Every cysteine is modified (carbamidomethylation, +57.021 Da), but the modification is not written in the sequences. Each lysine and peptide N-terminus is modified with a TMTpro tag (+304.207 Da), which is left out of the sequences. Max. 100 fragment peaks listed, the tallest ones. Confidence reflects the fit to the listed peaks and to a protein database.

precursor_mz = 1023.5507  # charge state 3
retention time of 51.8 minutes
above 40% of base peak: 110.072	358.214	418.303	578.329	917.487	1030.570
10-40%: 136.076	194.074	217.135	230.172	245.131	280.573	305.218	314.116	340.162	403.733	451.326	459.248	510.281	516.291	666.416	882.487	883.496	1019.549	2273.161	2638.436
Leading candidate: LCPGGQLPFLLYGTEVHTDTNK
Conf.: probable
Modifications: only the fixed ones
Calculated monoisotopic mass: 3067.6298 Da
Intensity explained: 80%
Bond coverage: 8 of 21
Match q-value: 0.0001
Source protein: Chloride intracellular channel protein 1 (Clic1, Q9Z1Q5)
Residues: 58-79
Organism: Mus musculus
Precursor neutral mass: 3067.630 Da
Ions assigned: {"y1": 451.33, "y3": 666.42, "y5": 882.49, "y6": 1019.55, "y6 2+": 510.28, "b1": 418.30, "b2": 578.33, "b6": 917.49, "b7": 1030.57, "internal-PF-CO": 217.14, "internal-PF": 245.13, "internal-PGGQ": 340.16, "internal-LPF": 358.21, "H immonium": 110.07, "Y immonium": 136.08, "intact tag": 305.22, "y5 isotope": 883.50}

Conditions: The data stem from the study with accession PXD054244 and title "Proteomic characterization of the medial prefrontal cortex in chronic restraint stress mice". organism=Mus musculus. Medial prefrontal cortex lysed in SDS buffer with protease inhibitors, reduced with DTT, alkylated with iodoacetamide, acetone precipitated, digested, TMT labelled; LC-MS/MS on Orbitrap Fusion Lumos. Experimental condition: material: medial prefrontal cortex. Digestion: trypsin. MS instrument: Orbitrap Fusion Lumos.